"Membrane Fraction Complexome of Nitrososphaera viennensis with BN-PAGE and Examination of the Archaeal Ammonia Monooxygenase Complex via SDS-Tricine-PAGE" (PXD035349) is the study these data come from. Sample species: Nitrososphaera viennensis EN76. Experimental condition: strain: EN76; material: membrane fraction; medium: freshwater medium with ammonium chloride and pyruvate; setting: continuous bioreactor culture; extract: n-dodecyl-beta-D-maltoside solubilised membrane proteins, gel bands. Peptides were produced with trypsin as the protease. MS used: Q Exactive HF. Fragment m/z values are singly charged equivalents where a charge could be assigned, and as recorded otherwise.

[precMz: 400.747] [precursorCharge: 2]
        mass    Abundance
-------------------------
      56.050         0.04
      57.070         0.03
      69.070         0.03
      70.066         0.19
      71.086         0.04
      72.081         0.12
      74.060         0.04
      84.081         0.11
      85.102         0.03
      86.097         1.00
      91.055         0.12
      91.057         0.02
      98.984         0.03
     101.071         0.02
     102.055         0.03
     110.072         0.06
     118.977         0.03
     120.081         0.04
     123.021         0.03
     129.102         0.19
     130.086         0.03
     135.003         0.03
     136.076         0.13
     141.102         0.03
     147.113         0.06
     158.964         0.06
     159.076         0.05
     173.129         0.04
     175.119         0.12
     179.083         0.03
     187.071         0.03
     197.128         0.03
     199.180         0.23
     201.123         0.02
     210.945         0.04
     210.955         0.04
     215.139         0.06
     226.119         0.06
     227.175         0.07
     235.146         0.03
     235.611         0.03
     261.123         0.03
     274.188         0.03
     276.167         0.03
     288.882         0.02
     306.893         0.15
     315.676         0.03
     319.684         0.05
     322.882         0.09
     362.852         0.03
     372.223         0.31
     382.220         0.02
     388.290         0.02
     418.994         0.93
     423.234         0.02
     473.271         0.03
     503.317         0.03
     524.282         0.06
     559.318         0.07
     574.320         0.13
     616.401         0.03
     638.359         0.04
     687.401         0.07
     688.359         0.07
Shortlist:
  ILTTPQK (confidence 0.99)
Modifications: none; Monoisotopic mass: 799.4804 Da; Backbone bonds with an ion: 5 of 6; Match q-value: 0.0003
Identified fragments:
70.066 → imm P
74.060 → imm T
84.081 → imm K-NH3
86.097 → imm L/I
101.071 → imm Q
129.102 → y1-H2O
130.086 → y1-NH3
147.113 → y1
199.180 → a2
227.175 → b2
372.223 → y3
473.271 → y4
574.320 → y5
687.401 → y6